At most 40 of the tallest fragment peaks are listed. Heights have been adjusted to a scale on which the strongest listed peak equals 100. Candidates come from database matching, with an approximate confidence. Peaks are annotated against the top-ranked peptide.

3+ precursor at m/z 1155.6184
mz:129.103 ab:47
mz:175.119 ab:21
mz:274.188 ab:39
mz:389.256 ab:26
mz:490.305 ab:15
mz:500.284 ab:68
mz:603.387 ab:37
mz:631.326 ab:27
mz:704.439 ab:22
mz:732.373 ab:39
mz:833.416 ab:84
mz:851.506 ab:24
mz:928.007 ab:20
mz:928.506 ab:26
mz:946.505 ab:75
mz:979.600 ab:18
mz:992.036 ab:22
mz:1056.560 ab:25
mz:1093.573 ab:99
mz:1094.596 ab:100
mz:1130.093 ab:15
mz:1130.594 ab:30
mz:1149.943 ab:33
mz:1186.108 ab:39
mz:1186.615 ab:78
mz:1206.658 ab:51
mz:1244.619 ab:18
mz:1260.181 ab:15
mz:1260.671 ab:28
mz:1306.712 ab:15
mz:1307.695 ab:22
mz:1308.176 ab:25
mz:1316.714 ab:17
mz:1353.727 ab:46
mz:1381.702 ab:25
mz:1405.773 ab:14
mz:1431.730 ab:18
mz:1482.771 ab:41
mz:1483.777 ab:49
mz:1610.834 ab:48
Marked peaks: y1 175.119; y2 274.188; y4 500.284; y5 631.326; y6 732.373; y7 833.416; y8 946.505; y9 1093.573; y10 1206.658; y11 1353.727; y12 1482.771; y13 1610.834; y20++ 1186.108; y24++ 1431.730; b3 389.256; b4 490.305; b5 603.387; b6 704.439; b7 851.506; b8 979.600; b11 1306.712; b12 1405.773; b16++ 928.007; b17++ 992.036; b18++ 1056.560; b19++ 1130.093; b22++ 1316.714; b22-H2O++ 1307.695; p-NH3+++ 1149.943; b16++ isotope 928.506; b19++ isotope 1130.594; y20++ isotope 1186.615; y12 isotope 1483.777
Best hit: KFITLTFKDPDVYSAKQEFLFLTTMPEVR
Confidence: high
Formula: C163H250N36O45S; Explained intensity: 82%; Cleavages seen: 21 of 28; Source protein: Carbohydrate sulfotransferase 10 (CHST10, O43529); Residues: 23-51; Observed mass: 3463.833 Da; Residues whose order the peaks leave open: K1-I3, P10-D11, Y13-K16, P26-E27

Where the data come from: Sample from Homo sapiens. Precursors were fragmented using HCD.